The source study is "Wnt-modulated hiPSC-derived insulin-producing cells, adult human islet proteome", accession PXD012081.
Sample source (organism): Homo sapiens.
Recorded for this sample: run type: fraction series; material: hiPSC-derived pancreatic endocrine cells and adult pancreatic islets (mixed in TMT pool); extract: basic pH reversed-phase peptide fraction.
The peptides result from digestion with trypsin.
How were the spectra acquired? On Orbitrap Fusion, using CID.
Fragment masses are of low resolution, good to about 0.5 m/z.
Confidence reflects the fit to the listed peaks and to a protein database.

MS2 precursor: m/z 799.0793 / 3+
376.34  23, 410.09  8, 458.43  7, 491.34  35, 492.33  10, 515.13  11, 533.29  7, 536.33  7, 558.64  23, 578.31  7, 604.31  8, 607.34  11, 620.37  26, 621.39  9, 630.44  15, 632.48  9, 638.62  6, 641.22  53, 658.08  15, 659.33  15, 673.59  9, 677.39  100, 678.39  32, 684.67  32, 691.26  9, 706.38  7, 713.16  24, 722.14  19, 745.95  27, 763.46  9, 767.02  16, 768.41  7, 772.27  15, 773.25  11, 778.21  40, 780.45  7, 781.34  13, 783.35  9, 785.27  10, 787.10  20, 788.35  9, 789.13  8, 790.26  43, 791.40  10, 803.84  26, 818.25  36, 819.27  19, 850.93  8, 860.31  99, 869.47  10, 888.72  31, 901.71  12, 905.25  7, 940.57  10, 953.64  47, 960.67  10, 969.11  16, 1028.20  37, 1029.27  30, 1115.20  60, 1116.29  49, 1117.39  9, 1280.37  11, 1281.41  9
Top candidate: (tmt)-VQSNC(cam)PLSPTEYLGEDK(tmt) (prob. 99%)
Modifications: a TMT 6/10/11-plex tag on the N-terminus, carbamidomethylation on C5 and a TMT 6/10/11-plex tag on K17
Calculated mass: 2394.2143 Da
Mass error: +0.8 ppm
Bond coverage: 11 of 16
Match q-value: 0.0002
Taxon: Homo sapiens
Residues whose order the peaks leave open: V1-N4, P9-E11
Annotated peaks:
376.34  23 (y1), 410.09  8 (?), 458.43  7 (b6++), 491.34  35 (y2), 492.33  10 (y2 isotope), 515.13  11 (?), 533.29  7 (?), 536.33  7 (?), 558.64  23 (b8++), 578.31  7 (?), 604.31  8 (?), 607.34  11 (?), 620.37  26 (y3), 621.39  9 (y3 isotope), 630.44  15 (a4), 632.48  9 (?), 638.62  6 (?), 641.22  53 (y9++), 658.08  15 (?), 659.33  15 (y4-H2O), 673.59  9 (?), 677.39  100 (y4), 678.39  32 (y4 isotope), 684.67  32 (y10++), 691.26  9 (?), 706.38  7 (?), 713.16  24 (b11-H2O++), 722.14  19 (b11++), 745.95  27 (?), 763.46  9 (?), 767.02  16 (?), 768.41  7 (?), 772.27  15 (?), 773.25  11 (?), 778.21  40 (?), 780.45  7 (y12-H2O++), 781.34  13 (?), 783.35  9 (?), 785.27  10 (?), 787.10  20 (?), 788.35  9 (?), 789.13  8 (?), 790.26  43 (y5), 791.40  10 (y5 isotope), 803.84  26 (b12++), 818.25  36 (b5), 819.27  19 (b5 isotope), 850.93  8 (b13-H2O++), 860.31  99 (b13++), 869.47  10 (y13++), 888.72  31 (b14++), 901.71  12 (?), 905.25  7 (?), 940.57  10 (?), 953.64  47 (y6), 960.67  10 (?), 969.11  16 (?), 1028.20  37 (?), 1029.27  30 (?), 1115.20  60 (?), 1116.29  49 (?), 1117.39  9 (?), 1280.37  11 (?), 1281.41  9 (?)